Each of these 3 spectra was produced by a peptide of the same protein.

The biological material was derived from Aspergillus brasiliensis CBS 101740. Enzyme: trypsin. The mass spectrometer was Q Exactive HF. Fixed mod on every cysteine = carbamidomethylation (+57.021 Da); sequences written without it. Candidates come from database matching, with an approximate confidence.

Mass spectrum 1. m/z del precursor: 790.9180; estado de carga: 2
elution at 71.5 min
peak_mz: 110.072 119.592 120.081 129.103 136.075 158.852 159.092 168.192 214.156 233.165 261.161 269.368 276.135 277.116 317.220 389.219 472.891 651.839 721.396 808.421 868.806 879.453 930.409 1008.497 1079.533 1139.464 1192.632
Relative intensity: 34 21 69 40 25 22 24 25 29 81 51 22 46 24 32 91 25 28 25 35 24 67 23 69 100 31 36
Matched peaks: 317.220 y3+ +VAK, 721.396 y6+ +FEQ, 808.421 y7+ +S, 879.453 y8+ +A, 1008.497 y9+ +E, 1079.533 y10+ +A, 1192.632 y11+ +L, 261.161 b2+ +LF, 389.219 b3+ +Q, 129.103 y1-H2O+, 651.839 y12-H2O++, 233.165 a2+, 276.135 internal FQ, 120.081 immonium F
Sequence: LFQLAEASFEQVAK
Certainty: very high

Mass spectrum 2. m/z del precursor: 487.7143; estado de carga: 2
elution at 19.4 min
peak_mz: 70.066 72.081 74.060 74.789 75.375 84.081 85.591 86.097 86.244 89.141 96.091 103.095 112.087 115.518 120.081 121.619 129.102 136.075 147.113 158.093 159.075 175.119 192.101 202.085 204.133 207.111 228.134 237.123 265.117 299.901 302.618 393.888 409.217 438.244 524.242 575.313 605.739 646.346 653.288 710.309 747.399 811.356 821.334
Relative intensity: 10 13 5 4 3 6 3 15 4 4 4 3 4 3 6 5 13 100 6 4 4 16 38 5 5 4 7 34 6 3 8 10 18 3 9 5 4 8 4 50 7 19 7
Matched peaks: 175.119 y1+ +R, 409.217 y3+ +FS, 524.242 y4+ +D, 653.288 y5+ +E, 710.309 y6+ +G, 811.356 y7+ +T, 265.117 b2+ +YT, 158.093 y1-NH3+, 237.123 a2+, 159.075 internal TG, 74.060 immonium T, 112.087 immonium R-NH3, 120.081 immonium F, 136.075 immonium Y
Sequence: YTGEDFSR
Certainty: very high

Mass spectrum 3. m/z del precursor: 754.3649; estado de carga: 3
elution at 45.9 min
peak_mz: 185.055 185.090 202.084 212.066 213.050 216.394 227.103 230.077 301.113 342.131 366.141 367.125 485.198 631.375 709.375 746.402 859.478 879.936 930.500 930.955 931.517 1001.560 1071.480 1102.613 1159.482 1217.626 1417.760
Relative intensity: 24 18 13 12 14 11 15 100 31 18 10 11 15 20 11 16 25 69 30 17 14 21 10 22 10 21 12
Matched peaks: 631.375 y5+, 746.402 y6+ +D, 859.478 y7+ +L, 1001.560 y9+ +AA, 1102.613 y10+ +T, 1217.626 y11+ +D, 1417.760 y13+ +SL, 709.375 y13++, 879.936 y16++ +PED, 230.077 b2+ +DN, 301.113 b3+ +A, 1159.482 b11+, 212.066 b2-H2O+, 213.050 b2-NH3+, 485.198 b5-H2O+, 202.084 a2+, 227.103 internal PE, 342.131 internal PED
Sequence: DNATTPEDSLDTAALDQKVEK
Certainty: very high

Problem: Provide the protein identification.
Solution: Uncharacterized protein (ASPBRDRAFT_193969, A0A1L9UUE7).